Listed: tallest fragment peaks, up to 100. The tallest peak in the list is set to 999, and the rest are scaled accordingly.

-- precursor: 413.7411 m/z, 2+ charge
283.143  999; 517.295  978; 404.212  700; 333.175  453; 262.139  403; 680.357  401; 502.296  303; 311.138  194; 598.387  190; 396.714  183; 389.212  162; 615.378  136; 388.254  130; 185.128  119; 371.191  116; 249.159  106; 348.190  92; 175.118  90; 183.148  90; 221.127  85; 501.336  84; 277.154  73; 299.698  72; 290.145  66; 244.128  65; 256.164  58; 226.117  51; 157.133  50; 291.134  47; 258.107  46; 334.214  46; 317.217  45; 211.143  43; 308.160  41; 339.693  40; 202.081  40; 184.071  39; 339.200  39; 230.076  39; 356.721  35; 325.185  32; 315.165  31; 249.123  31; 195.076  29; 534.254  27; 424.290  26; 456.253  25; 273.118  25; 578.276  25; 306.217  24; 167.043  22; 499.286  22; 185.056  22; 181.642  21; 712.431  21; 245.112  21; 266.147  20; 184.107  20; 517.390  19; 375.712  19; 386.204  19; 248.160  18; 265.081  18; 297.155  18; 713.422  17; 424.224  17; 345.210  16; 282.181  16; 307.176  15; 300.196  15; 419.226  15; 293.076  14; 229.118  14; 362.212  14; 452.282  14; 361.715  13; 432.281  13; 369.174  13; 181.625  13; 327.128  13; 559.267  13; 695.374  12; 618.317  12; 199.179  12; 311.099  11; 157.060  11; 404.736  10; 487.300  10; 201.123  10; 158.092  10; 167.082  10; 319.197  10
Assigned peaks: 175.118 y1, 290.145 y2, 389.212 y3, 502.296 y4, 615.378 y5, 712.431 y6, 356.721 y6(2+), 325.185 b3, 158.092 y1-NH3, 273.118 y2-NH3, 195.076 b2-NH3, 307.176 b3-H2O, 308.160 b3-NH3, 184.107 a2, 404.736 precursor-H2O(2+)
Matches:
1) NPLLVDR (good)
Theoretical neutral mass: 825.4709 Da
Precursor mass error: -3.9 ppm
Bonds covered: 6 of 6
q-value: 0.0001
Further peaks fit a co-eluting peptide: FYIAADK [z=2] - 262.139 y2, 311.138 b2, 333.175 y3, 404.212 y4, 424.224 b3, 517.295 y5, 680.357 y6

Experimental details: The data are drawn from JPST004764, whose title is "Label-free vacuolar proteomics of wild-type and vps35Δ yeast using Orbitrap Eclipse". The sample was sourced from Saccharomyces cerevisiae. Experimental condition: strain: BY4741; material: isolated vacuoles; genotype: vps35 deletion; time: stationary phase. Proteolytic enzyme: trypsin. Data were collected with HCD fragmentation on Orbitrap Eclipse.